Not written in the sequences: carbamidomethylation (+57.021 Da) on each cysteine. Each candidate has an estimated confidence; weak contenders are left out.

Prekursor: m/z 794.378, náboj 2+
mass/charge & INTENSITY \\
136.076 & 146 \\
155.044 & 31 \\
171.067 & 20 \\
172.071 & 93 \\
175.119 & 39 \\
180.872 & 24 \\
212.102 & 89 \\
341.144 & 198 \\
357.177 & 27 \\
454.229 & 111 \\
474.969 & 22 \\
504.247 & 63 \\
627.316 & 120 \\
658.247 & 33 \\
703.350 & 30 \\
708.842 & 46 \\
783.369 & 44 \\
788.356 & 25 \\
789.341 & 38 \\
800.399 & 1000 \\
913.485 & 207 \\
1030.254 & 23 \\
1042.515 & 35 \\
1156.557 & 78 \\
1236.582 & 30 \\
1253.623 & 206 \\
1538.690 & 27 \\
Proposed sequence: GNYPNELPAQSQNR (99%)
Chemical formula: C66H102N22O24; Calculated mass: 1586.7437 Da; Share of listed intensity explained: 95%; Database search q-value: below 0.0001; Organism: Bacillus atrophaeus; Measured neutral mass: 1586.741 Da
Peak annotations: 136.076 imm(Y), 155.044 b2-NH3, 172.071 b2, 175.119 y1, 212.102 internal PN, 341.144 internal PNE, 357.177 internal NEL, 454.229 internal PNEL, 504.247 y4, 627.316 y11++, 658.247 b6-NH3, 703.350 y6, 708.842 y12++, 783.369 y7-NH3, 788.356 b7, 800.399 y7, 913.485 y8, 1042.515 y9, 1156.557 y10, 1236.582 y11-NH3, 1253.623 y11

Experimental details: Source species: Bacillus atrophaeus ATCC 9372. Digestion enzyme: trypsin. MS used: Q Exactive HF.